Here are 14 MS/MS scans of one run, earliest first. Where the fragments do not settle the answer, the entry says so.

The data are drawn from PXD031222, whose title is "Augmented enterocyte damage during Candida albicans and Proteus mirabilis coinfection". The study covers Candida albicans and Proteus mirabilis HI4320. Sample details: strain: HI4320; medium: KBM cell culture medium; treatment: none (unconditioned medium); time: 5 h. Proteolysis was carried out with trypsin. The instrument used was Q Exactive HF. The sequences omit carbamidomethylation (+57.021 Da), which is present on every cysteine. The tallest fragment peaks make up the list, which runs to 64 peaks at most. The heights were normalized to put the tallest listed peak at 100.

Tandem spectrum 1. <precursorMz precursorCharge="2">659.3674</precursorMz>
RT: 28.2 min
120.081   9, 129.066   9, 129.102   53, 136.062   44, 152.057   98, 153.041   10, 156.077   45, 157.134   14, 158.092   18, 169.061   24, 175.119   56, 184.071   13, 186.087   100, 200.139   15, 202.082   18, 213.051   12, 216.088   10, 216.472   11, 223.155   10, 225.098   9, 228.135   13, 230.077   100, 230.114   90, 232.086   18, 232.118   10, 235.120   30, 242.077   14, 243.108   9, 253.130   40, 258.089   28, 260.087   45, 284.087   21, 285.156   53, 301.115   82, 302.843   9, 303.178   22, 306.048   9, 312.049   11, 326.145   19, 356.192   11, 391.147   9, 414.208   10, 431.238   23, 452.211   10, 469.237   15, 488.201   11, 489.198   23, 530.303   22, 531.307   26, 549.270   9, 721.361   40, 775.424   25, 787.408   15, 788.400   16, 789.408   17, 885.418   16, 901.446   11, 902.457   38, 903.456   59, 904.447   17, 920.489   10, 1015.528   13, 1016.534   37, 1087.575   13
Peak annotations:
175.119  y(1) +R
920.489  y(7)
186.087  b(2) +QG
903.456  y(7)-NH3
169.061  b(2)-NH3
158.092  a(2)
Match: QGIVRYLEPSR, probability 0.90
Theoretical neutral mass: 1316.7201 Da
Backbone bonds with an ion: 3 of 10
Likely also present: NDALNQEVQGAR/2 at m/z 657.82, with b(2) 230.077, b(3) 301.115, y(3) 303.178, y(4) 431.238, y(5) 530.303, y(7) 787.408, y(8) 901.446

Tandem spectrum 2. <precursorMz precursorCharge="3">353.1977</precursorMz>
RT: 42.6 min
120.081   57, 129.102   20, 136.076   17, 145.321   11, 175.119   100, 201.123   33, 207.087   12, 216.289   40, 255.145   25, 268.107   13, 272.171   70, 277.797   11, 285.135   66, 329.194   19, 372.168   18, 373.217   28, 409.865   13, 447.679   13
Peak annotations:
175.119  y(1) +R
272.171  y(2) +P
373.217  y(3) +T
285.135  b(2) +FH
372.168  b(3) +S
255.145  y(2)-NH3
201.123  internal SL
120.081  immonium F
Match: FHSLSLTPR, probability 0.99
Theoretical neutral mass: 1056.5716 Da
Backbone bonds with an ion: 5 of 8

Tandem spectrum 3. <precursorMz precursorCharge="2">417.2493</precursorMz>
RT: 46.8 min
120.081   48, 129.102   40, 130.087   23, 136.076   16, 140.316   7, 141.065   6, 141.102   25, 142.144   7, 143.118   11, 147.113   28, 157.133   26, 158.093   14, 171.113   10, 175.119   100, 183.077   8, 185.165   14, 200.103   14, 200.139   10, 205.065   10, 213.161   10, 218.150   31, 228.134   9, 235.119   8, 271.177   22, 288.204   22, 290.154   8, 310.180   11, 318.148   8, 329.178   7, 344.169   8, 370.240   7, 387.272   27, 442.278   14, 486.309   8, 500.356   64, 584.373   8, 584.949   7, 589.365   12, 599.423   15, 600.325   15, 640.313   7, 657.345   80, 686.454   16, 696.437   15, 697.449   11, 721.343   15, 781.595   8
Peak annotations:
175.119  y(1) +R
288.204  y(2) +I
387.272  y(3) +V
500.356  y(4) +L
599.423  y(5) +V
686.454  y(6) +S
158.093  y(1)-NH3
271.177  y(2)-NH3
Match: M(ox)SVLVIR, probability 0.99
Theoretical neutral mass: 832.4841 Da
Backbone bonds with an ion: 6 of 6

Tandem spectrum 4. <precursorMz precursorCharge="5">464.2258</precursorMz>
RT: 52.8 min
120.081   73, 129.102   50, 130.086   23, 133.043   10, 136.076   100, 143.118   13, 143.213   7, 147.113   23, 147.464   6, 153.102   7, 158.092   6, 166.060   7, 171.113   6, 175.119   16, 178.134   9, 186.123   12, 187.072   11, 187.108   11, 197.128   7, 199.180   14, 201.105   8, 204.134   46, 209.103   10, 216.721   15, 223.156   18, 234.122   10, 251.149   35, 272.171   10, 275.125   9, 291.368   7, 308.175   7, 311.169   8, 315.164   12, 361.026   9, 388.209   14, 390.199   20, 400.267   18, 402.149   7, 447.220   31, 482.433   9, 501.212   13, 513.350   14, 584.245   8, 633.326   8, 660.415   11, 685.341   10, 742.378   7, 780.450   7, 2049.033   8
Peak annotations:
147.113  y(1) +K
204.134  y(2) +G
390.199  y(4) +GE
447.220  y(5) +G
251.149  b(2) +LH
388.209  b(3) +H
129.102  y(1)-H2O
130.086  y(1)-NH3
186.123  y(2)-H2O
187.108  y(2)-NH3
315.164  y(3)-H2O
223.156  a(2)
187.072  internal GE
209.103  internal HA
275.125  internal HH
133.043  immonium C(cam)
136.076  immonium Y
Match: LHHIM(ox)LDIHHACVNYGGEGK, probability 0.90
Theoretical neutral mass: 2316.0892 Da
Backbone bonds with an ion: 6 of 19

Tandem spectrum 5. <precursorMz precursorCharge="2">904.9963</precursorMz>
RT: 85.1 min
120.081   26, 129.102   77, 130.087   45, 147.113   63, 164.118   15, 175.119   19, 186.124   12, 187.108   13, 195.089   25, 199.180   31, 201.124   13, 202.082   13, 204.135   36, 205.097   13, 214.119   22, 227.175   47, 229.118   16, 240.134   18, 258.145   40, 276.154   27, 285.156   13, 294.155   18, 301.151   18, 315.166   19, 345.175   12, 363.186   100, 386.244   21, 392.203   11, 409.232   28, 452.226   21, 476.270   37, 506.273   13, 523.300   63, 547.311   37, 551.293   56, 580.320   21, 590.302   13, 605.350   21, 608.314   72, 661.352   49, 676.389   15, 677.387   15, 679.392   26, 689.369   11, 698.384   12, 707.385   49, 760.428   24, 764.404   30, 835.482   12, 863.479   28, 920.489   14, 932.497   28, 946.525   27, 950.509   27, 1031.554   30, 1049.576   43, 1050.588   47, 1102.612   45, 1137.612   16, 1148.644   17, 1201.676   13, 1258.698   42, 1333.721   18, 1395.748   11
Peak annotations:
147.113  y(1) +K
276.154  y(2) +E
363.186  y(3) +S
476.270  y(4) +L
547.311  y(5) +A
661.352  y(6) +N
760.428  y(7) +V
946.525  y(9) +SV
523.300  y(10)++ +V
1102.612  y(11) +G
1201.676  y(12) +V
1258.698  y(13) +G
1395.748  y(14) +H
698.384  y(14)++
187.108  b(2) +VS
301.151  b(4) +GG
551.293  b(6) +LH
608.314  b(7) +G
707.385  b(8) +V
764.404  b(9) +G
863.479  b(10) +V
950.509  b(11) +S
1049.576  b(12) +V
1148.644  b(13) +V
1333.721  b(15) +NA
129.102  y(1)-H2O
130.087  y(1)-NH3
258.145  y(2)-H2O
345.175  y(3)-H2O
590.302  b(7)-H2O
689.369  b(8)-H2O
932.497  b(11)-H2O
1031.554  b(12)-H2O
580.320  a(7)
679.392  a(8)
835.482  a(10)
186.124  internal VN-CO
195.089  internal HG
201.124  internal LS
202.082  internal SGG
214.119  internal VN
285.156  internal VNA
294.155  internal HGV
315.166  internal SGGL
1050.588  b(12) isotope
Match: VSGGLHGVGVSVVNALSEK, probability 0.99
Theoretical neutral mass: 1807.9792 Da
Backbone bonds with an ion: 16 of 18

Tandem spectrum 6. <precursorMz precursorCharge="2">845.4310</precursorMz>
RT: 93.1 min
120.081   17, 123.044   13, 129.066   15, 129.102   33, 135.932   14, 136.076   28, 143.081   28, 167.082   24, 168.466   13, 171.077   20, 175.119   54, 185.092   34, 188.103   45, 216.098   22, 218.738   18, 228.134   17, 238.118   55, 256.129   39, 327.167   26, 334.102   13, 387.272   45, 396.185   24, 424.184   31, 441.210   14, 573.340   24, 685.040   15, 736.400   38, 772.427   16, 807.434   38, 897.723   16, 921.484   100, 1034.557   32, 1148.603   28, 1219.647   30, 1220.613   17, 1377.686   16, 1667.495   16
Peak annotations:
175.119  y(1) +R
387.272  y(3) +IV
573.340  y(5) +AD
736.400  y(6) +Y
807.434  y(7) +A
921.484  y(8) +N
1034.557  y(9) +I
1148.603  y(10) +N
1219.647  y(11) +A
1377.686  y(13) +SA
216.098  b(2) +NT
188.103  a(2)
143.081  internal AA
167.082  internal PS-H2O
185.092  internal PS
228.134  internal NI
238.118  internal PSA-H2O
256.129  internal PSA
327.167  internal PSAA
441.210  internal PSAAN
136.076  immonium Y
Match: NTPSAANINAYADIVR, probability 0.99
Theoretical neutral mass: 1688.8482 Da
Backbone bonds with an ion: 11 of 15

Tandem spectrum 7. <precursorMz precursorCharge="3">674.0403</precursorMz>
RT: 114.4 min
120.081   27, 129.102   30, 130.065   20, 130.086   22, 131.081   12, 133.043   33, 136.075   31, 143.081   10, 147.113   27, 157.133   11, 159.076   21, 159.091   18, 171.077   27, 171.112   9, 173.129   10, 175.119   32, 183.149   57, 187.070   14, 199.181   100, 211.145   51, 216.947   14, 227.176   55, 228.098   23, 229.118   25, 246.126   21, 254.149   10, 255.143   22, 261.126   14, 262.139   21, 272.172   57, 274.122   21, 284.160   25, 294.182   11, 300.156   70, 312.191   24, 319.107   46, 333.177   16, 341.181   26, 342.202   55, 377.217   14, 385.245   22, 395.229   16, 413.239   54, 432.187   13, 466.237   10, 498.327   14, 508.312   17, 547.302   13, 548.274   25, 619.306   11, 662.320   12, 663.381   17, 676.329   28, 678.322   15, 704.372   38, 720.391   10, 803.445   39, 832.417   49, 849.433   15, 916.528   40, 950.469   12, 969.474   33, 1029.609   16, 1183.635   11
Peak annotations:
147.113  y(1) +K
262.139  y(2) +D
333.177  y(3) +A
548.274  y(5) +SQ
619.306  y(6) +A
676.329  y(7) +G
832.417  y(9) +GV
969.474  y(10) +H
227.176  b(2) +LL
342.202  b(3) +D
413.239  b(4) +A
129.102  y(1)-H2O
130.086  y(1)-NH3
395.229  b(4)-H2O
508.312  b(5)-H2O
199.181  a(2)
385.245  a(4)
294.182  internal PLT-H2O
300.156  internal LDA
312.191  internal PLT
663.381  internal PLTTLH
Match: LLDAIPLTTLHGVGASQADK, probability 0.99
Theoretical neutral mass: 2019.1001 Da
Backbone bonds with an ion: 11 of 19
Likely also present: SACIIVGVFEPR/2 at m/z 674.36, with b(2) 159.076, y(1) 175.119, y(2) 272.172, b(3) 319.107, y(6) 704.372, y(7) 803.445, y(8) 916.528, y(9) 1029.609

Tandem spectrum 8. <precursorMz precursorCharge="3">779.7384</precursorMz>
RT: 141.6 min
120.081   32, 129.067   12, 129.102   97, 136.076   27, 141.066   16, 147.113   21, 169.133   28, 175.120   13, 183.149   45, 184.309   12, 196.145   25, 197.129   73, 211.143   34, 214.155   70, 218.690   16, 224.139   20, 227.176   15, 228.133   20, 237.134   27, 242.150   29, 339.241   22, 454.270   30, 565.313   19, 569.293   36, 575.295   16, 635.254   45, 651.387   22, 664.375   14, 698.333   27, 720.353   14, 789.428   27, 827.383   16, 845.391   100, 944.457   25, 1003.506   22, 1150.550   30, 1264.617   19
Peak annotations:
635.254  y(5)
845.391  y(7) +PL
944.457  y(8) +V
242.150  b(2) +QL
827.383  y(7)-H2O
224.139  b(2)-H2O
651.387  b(6)-H2O
789.428  b(7)-NH3
1003.506  b(9)-NH3
1150.550  b(10)-NH3
575.295  b(10)-H2O++
214.155  a(2)
339.241  internal PLK
569.293  internal PLKDD
698.333  internal PLKDDE
Match: QLINTVHVDM(ox)LIVPLKDDEE, probability 0.60; another sequence or form, probability 0.40

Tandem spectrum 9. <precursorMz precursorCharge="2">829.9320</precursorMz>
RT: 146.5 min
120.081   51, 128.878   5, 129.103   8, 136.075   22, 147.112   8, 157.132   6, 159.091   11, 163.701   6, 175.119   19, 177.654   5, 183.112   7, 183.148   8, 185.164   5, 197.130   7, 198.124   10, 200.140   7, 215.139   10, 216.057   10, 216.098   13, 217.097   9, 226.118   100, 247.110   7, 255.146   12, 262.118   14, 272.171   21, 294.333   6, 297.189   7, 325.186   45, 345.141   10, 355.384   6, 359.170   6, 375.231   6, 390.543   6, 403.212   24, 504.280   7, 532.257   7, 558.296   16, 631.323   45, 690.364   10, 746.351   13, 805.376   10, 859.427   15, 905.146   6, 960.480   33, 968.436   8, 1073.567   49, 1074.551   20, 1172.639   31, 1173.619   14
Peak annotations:
175.119  y(1) +R
272.171  y(2) +P
403.212  y(3) +M
532.257  y(4) +E
631.323  y(5) +V
746.351  y(6) +D
859.427  y(7) +L
960.480  y(8) +T
1073.567  y(9) +L
1172.639  y(10) +V
262.118  b(2) +FN
359.170  b(3) +P
255.146  y(2)-NH3
690.364  y(12)-H2O++
197.130  internal LT-H2O
198.124  internal PQ-CO
215.139  internal LT
226.118  internal PQ
325.186  internal PQV
120.081  immonium F
Match: FNPQVLTLDVEMPR, probability 0.99
Theoretical neutral mass: 1657.8498 Da
Backbone bonds with an ion: 12 of 13

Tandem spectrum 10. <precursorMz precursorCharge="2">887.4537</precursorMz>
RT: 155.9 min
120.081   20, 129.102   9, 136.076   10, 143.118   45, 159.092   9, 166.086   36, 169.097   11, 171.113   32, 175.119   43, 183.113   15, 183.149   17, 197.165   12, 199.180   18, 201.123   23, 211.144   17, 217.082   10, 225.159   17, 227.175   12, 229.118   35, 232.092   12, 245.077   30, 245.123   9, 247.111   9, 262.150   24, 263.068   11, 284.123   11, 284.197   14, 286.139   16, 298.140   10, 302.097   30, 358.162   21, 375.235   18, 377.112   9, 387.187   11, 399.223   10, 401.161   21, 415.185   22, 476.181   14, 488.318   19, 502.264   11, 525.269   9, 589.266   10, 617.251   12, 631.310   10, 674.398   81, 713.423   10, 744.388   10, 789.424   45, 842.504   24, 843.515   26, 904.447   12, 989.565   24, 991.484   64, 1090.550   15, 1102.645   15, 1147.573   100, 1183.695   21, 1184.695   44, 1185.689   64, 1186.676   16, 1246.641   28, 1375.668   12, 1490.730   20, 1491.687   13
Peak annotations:
175.119  y(1) +R
262.150  y(2) +S
375.235  y(3) +I
488.318  y(4) +L
674.398  y(5) +W
789.424  y(6) +D
904.447  y(7) +D
991.484  y(8) +S
1090.550  y(9) +V
1147.573  y(10) +G
1246.641  y(11) +V
171.113  b(2) +GL
284.197  b(3) +I
399.223  b(4) +D
245.123  y(2)-NH3
143.118  a(2)
183.113  internal IS-H2O
199.180  internal LI-CO
201.123  internal IS
217.082  internal DE-CO
227.175  internal LI
229.118  internal ID
245.077  internal DE
286.139  internal EVG
358.162  internal IDE
159.092  immonium W
Match: GLIDEVGVSDDWLISR, probability 0.99
Theoretical neutral mass: 1772.8945 Da
Backbone bonds with an ion: 14 of 15

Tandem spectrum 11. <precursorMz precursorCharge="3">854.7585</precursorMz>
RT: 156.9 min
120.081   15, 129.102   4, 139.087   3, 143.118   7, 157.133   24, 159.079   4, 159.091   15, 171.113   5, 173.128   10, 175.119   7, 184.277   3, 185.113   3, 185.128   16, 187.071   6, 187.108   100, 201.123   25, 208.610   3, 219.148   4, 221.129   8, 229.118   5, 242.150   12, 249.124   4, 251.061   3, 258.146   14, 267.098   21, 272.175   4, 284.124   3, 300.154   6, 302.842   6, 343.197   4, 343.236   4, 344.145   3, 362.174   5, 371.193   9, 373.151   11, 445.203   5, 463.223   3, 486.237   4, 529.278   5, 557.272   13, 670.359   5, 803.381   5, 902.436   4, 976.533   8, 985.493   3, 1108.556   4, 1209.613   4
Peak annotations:
187.108  y(2) +PA
185.128  b(2) +AL
242.150  b(3) +G
371.193  b(4) +E
557.272  b(5) +W
670.359  b(6) +L
284.124  y(3)-NH3
902.436  y(16)-H2O++
157.133  a(2)
343.197  a(4)
529.278  a(5)
143.118  internal LG-CO
171.113  internal LG
173.128  internal VT-CO
187.071  internal GE
201.123  internal VT
221.129  internal TF-CO
229.118  internal LD
249.124  internal TF
300.154  internal LGE
344.145  internal DID
362.174  internal FVD
373.151  internal GEW
463.223  internal DVTF
486.237  internal LGEW
120.081  immonium F
159.091  immonium W
Match: ALGEWLAQTHHLDVTFVDIDNPA, probability 0.90
Theoretical neutral mass: 2561.2551 Da
Backbone bonds with an ion: 6 of 22

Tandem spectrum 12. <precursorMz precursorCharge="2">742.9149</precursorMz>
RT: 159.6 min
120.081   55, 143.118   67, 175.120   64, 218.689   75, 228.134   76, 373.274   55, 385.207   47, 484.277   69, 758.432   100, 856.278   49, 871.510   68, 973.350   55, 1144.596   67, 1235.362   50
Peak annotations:
175.120  y(1) +R
758.432  y(6)
871.510  y(7) +I
1144.596  y(10) +TGD
228.134  b(3) +IGG
143.118  a(2)
Match: IGGITGDILGNWLR, probability 0.90
Theoretical neutral mass: 1483.8147 Da
Backbone bonds with an ion: 5 of 13

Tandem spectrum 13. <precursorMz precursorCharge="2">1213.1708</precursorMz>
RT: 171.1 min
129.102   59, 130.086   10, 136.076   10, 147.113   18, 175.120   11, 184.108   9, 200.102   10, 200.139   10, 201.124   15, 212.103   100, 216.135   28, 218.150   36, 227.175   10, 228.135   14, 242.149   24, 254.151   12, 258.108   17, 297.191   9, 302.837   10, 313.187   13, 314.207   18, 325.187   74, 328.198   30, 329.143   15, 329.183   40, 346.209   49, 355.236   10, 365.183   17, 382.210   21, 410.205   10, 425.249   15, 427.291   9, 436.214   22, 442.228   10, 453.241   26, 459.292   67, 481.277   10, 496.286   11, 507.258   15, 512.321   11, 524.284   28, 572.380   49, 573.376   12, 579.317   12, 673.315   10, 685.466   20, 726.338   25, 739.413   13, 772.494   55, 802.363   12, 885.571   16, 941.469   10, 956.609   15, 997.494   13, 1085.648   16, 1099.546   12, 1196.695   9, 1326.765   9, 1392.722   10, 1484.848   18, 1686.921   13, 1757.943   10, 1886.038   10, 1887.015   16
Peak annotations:
147.113  y(1) +K
218.150  y(2) +A
346.209  y(3) +Q
459.292  y(4) +L
572.380  y(5) +L
685.466  y(6) +L
772.494  y(7) +S
885.571  y(8) +I
956.609  y(9) +A
1085.648  y(10) +E
1484.848  y(14)
1686.921  y(16) +SD
1757.943  y(17) +A
1886.038  y(19) +GA
216.135  b(2) +SK
313.187  b(3) +P
739.413  b(8)
941.469  b(10) +SD
1099.546  b(12) +SA
129.102  y(1)-H2O
130.086  y(1)-NH3
200.139  y(2)-H2O
201.124  y(2)-NH3
328.198  y(3)-H2O
329.183  y(3)-NH3
1196.695  y(11)-NH3
410.205  b(4)-NH3
579.317  b(6)-H2O
184.108  internal PN-CO
200.102  internal QA
212.103  internal PN
227.175  internal LL
228.135  internal NL
242.149  internal IQ
258.108  internal QE
314.207  internal ISL
325.187  internal PNL
329.143  internal QEA
355.236  internal LLQ
382.210  internal PNLG
427.291  internal ISLL
442.228  internal AIQE
524.284  internal PNLGAA
Match: SKPNLGAASDSAIQEAISLLLQAK, probability 0.99
Theoretical neutral mass: 2424.3224 Da
Backbone bonds with an ion: 17 of 23

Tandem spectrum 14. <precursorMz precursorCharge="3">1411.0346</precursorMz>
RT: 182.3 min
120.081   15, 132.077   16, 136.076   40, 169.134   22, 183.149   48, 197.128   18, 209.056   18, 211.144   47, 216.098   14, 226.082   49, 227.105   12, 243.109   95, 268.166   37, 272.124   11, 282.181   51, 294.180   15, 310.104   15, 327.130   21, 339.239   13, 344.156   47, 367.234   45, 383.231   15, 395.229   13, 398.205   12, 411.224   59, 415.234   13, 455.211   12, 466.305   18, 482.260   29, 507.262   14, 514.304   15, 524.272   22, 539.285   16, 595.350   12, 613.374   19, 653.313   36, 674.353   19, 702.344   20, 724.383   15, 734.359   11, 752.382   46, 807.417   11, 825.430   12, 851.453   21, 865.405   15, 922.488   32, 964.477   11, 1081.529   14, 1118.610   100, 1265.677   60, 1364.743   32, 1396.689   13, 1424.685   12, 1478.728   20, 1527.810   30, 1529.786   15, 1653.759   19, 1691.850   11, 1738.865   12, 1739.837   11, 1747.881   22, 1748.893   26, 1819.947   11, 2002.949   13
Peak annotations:
294.180  y(2) +FK
395.229  y(3) +T
524.272  y(4) +E
653.313  y(5) +E
752.382  y(6) +V
851.453  y(7) +V
922.488  y(8) +A
1118.610  y(10) +PV
1265.677  y(11) +F
1364.743  y(12) +V
1527.810  y(13) +Y
1747.881  y(15) +GY
243.109  b(2) +NQ
344.156  b(3) +T
1424.685  b(13)
2002.949  b(18)
226.082  b(2)-NH3
327.130  b(3)-NH3
1396.689  a(13)
169.134  internal PV-CO
183.149  internal PL-CO
197.128  internal PV
211.144  internal PL
216.098  internal SQ
227.105  internal PE
268.166  internal PVA
272.124  internal EAA
282.181  internal PLA
367.234  internal PVAV
411.224  internal PLAE
415.234  internal FPVA
455.211  internal PEVE
466.305  internal PVAVV
482.260  internal PLAEA
507.262  internal YVFP
539.285  internal PLAEAG
120.081  immonium F
136.076  immonium Y
1748.893  y(15) isotope
Match: NQTPEVEAAHSFLSQVTYPLAEAGYYVFPVAVVEETFK, probability 0.90
Theoretical neutral mass: 4230.0837 Da
Backbone bonds with an ion: 16 of 37